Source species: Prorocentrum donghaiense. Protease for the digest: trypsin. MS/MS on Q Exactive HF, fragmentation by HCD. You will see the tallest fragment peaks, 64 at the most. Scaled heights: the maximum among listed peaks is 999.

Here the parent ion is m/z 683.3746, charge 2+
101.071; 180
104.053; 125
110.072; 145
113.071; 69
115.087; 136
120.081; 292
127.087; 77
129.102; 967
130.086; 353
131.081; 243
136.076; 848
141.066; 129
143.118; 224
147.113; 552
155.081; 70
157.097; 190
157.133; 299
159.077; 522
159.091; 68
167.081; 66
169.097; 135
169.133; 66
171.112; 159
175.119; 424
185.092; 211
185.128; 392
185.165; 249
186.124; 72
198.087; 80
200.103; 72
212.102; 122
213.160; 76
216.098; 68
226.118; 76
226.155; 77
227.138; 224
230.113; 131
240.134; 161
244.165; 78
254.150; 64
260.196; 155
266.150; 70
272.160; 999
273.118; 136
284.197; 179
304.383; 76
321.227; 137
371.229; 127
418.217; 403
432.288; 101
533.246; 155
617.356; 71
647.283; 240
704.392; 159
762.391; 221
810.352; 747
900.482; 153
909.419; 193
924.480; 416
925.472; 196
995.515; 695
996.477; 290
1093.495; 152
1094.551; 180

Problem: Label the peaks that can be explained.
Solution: 147.113 -> y1; 260.196 -> y2; 617.356 -> y6; 704.392 -> y7; 924.480 -> y9; 995.515 -> y10; 159.077 -> b2; 272.160 -> b3; 371.229 -> b4; 129.102 -> y1-H2O; 130.086 -> y1-NH3; 141.066 -> b2-H2O; 254.150 -> b3-H2O; 131.081 -> a2; 244.165 -> a3; 273.118 -> SGQ internal; 284.197 -> ALV internal; 101.071 -> Imm-Q; 136.076 -> Imm-Y

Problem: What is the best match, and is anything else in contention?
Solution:
1. SALVAGYSGQTAIK (secure, 99%)

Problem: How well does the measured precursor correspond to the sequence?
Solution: The m/z should be 683.3723 in theory, so the error is +3.4 ppm.

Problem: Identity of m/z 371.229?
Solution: What appears at m/z 371.229 is b4, namely the first 4 residues (SALV), charge 1+.

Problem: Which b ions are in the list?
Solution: b2, b3 and b4.